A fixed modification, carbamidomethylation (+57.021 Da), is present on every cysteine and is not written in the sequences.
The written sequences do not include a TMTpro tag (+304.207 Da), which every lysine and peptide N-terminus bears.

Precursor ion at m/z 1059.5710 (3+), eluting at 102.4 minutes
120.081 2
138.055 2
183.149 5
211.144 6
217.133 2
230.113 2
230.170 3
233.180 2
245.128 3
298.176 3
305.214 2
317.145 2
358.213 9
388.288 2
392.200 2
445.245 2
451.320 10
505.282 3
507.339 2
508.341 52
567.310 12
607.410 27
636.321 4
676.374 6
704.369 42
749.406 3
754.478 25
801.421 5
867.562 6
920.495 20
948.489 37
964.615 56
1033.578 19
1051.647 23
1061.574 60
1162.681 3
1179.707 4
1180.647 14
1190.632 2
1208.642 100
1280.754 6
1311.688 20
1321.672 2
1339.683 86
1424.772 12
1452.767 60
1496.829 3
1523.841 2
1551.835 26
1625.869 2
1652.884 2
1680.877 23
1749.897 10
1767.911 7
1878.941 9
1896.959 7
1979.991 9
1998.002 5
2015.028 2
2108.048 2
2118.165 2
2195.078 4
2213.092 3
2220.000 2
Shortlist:
* FDHPFIFMIVESETQSPLFVGK (prob. 0.99)
Calculated monoisotopic mass: 3175.6913 Da | Share of listed intensity explained: 98% | Bond coverage: 20 of 21
Labelled peaks:
120.081 2 F immonium
138.055 2 n/a
183.149 5 internal PL-CO
211.144 6 internal PL
217.133 2 internal PF-CO
230.113 2 internal TQ
230.170 3 n/a
233.180 2 n/a
245.128 3 internal PF
298.176 3 internal SPL
305.214 2 whole tag
317.145 2 internal TQS
358.213 9 internal PFI
388.288 2 n/a
392.200 2 internal IFM
445.245 2 internal SPLF
451.320 10 y1
505.282 3 internal PFIF
507.339 2 n/a
508.341 52 y2
567.310 12 b2
607.410 27 y3
636.321 4 internal PFIFM
676.374 6 a3
704.369 42 b3
749.406 3 internal PFIFMI
754.478 25 y4
801.421 5 b4
867.562 6 y5
920.495 20 a5
948.489 37 b5
964.615 56 y6
1033.578 19 a6
1051.647 23 y7
1061.574 60 b6
1162.681 3 y8-NH3
1179.707 4 y8
1180.647 14 a7
1190.632 2 b7-H2O
1208.642 100 b7
1280.754 6 y9
1311.688 20 a8
1321.672 2 b8-H2O
1339.683 86 b8
1424.772 12 a9
1452.767 60 b9
1496.829 3 y11
1523.841 2 a10
1551.835 26 b10
1625.869 2 y12
1652.884 2 a11
1680.877 23 b11
1749.897 10 b12-H2O
1767.911 7 b12
1878.941 9 b13-H2O
1896.959 7 b13
1979.991 9 b14-H2O
1998.002 5 b14
2015.028 2 n/a
2108.048 2 b15-H2O
2118.165 2 n/a
2195.078 4 b16-H2O
2213.092 3 b16
2220.000 2 n/a

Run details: In terms of species, the sample is from Rattus norvegicus. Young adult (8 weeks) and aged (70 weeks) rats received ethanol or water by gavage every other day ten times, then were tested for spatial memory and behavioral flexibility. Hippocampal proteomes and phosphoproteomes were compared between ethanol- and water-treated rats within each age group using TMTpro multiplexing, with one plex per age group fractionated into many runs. Sample conditions: material: hippocampus; time: aged (70 weeks old at start); tmt mix: ethanol gavage and water gavage rats; fraction: 14. The enzyme used for digestion was trypsin. These spectra were measured on Q Exactive HF.